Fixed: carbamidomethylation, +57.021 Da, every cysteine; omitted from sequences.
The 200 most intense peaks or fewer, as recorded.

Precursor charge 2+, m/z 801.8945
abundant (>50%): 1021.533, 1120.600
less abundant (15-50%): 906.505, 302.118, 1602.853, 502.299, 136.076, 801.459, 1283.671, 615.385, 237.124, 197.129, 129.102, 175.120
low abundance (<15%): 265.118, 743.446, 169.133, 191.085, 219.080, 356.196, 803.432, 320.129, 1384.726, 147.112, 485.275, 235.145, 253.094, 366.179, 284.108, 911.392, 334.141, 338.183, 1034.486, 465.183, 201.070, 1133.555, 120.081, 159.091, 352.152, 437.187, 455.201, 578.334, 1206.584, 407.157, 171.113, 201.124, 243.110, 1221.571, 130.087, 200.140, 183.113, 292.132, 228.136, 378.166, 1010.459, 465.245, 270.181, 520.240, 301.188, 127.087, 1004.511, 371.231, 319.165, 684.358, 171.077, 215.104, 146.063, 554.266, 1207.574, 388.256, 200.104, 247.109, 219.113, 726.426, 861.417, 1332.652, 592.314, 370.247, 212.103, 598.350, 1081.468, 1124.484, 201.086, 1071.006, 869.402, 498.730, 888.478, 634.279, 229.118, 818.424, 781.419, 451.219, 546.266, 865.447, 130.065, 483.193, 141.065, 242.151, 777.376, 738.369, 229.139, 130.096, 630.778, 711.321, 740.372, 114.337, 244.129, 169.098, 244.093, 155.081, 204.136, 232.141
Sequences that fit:
1. MSTYVDYQINQLK, 99%
Modified residues: none; Error: -0.9 ppm; Backbone bonds with an ion: 10 of 12; Neutral mass: 1601.774 Da; Specificity: one end was not made by the enzyme
Annotation: y1-H2O 129.10 | y1-NH3 130.09 | Imm-Y 136.08 | y1 147.11 | a2 191.09 | int(IN-CO) 200.14 | b2-H2O 201.07 | int(VD) 215.10 | b2 219.08 | int(IN) 228.14 | int(IN)+i 229.14 | int(TY-CO) 237.12 | int(QI) 242.15 | int(NQ) 243.11 | int(TY-H2O) 247.11 | int(TY) 265.12 | a3 292.13 | b3-H2O 302.12 | b3 320.13 | int(STY-H2O) 334.14 | int(STY) 352.15 | int(QIN) 356.20 | y3-H2O 370.25 | y3-NH3 371.23 | int(YVD) 378.17 | y3 388.26 | int(DYQ) 407.16 | int(STYV) 451.22 | b4-H2O 465.18 | b4 483.19 | y4-NH3 485.28 | y4 502.30 | int(DYQI) 520.24 | y5-NH3 598.35 | y5 615.39 | y6 743.45 | y7 906.51 | y8-NH3 1004.51 | y8 1021.53 | y9 1120.60 | y10 1283.67 | y11 1384.73

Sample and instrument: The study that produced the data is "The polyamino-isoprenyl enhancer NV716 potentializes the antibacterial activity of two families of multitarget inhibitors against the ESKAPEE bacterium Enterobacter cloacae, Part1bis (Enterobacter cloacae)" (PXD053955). Source species: Enterobacter cloacae. Experimental condition: strain: ATCC 23355; material: cell lysate; extract: streptavidin enrichment of click-labelled proteins. Digestion: trypsin. The instrument in this experiment was Q Exactive Plus. Fragment m/z values are singly charged equivalents where a charge could be assigned, and as recorded otherwise.